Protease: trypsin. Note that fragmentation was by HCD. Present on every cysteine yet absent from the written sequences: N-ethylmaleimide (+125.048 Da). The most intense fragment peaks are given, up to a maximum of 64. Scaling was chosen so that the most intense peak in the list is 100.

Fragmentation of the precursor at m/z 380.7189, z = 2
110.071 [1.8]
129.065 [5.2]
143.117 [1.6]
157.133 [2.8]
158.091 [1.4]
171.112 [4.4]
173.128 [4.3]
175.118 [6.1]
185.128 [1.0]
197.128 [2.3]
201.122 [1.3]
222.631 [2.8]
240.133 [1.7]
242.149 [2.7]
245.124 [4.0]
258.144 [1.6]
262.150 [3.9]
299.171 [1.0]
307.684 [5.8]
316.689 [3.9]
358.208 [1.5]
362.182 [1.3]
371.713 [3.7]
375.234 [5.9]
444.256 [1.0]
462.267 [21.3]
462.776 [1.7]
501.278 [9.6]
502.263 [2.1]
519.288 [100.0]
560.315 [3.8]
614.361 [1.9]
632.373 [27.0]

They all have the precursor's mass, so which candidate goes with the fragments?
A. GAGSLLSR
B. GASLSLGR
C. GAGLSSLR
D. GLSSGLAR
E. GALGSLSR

Result: E, GALGSLSR. Series b and y, matched ions: 6 for A, 4 for B, 7 for C, 3 for D and 10 for E.

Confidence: very strong
Assigned peaks:
- b2, 129.065
- LG-CO internal, 143.117
- AL-CO internal, 157.133
- y1-NH3, 158.091
- LG internal, 171.112
- SL-CO internal, 173.128
- y1, 175.118
- AL internal, 185.128
- SL internal, 201.122
- y4-H2O(2+), 222.631
- LGS-H2O internal, 240.133
- b3, 242.149
- y2-NH3, 245.124
- LGS internal, 258.144
- y2, 262.150
- b4, 299.171
- y6-H2O(2+), 307.684
- y6(2+), 316.689
- y3-NH3, 358.208
- parent-H2O(2+), 371.713
- y3, 375.234
- y4-H2O, 444.256
- y4, 462.267
- y5-H2O, 501.278
- y5-NH3, 502.263
- y5, 519.288
- y6-H2O, 614.361
- y6, 632.373